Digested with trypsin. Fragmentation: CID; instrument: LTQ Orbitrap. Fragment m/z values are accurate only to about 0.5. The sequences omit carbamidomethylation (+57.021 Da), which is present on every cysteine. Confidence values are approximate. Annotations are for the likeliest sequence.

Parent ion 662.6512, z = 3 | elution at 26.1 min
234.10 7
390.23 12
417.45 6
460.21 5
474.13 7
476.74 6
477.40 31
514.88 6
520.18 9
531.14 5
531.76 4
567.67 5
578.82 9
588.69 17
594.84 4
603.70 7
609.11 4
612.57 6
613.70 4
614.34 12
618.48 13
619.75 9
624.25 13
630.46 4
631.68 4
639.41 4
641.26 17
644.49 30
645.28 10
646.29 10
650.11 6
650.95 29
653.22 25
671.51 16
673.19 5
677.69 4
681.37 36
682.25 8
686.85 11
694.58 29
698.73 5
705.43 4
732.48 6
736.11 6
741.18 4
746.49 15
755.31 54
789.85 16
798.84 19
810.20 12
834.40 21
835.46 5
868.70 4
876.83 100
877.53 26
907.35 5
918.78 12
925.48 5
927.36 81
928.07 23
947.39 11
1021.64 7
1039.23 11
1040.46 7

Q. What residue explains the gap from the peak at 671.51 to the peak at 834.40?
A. Measured gap 162.89 versus residue mass 163.06: a match to tyrosine (Y).

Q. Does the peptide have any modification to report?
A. None.

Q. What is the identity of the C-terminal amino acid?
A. Asparagine, N.

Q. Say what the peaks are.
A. 234.10 -> y2, 390.23 -> y3, 460.21 -> y4-NH3, 477.40 -> y4, 520.18 -> y9 2+, 588.69 -> b11 2+, 614.34 -> b6, 624.25 -> y5, 644.49 -> b12-H2O 2+, 653.22 -> b12 2+ or b7-H2O, 671.51 -> b7, 681.37 -> y6, 682.25 -> y6 iso1, 686.85 -> y12 2+, 746.49 -> b14-H2O 2+, 755.31 -> b14 2+, 789.85 -> b15-H2O 2+, 810.20 -> y7, 834.40 -> b8, 835.46 -> b8 iso1, 876.83 -> b16 2+, 907.35 -> y8-H2O, 925.48 -> y8, 927.36 -> b17 2+, 947.39 -> b9

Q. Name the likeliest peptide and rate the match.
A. TRDAAVGYLNDEGFSRTN
Est. probability: 0.99
Competing matches: none close

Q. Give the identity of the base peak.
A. The m/z 876.83 peak is b16 2+, meaning the first 16 residues (TRDAAVGYLNDEGFSR), charge 2+.

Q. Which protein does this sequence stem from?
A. Uncharacterized protein (C8U37_12429, A0A2T5IBB8), residues 137 to 154.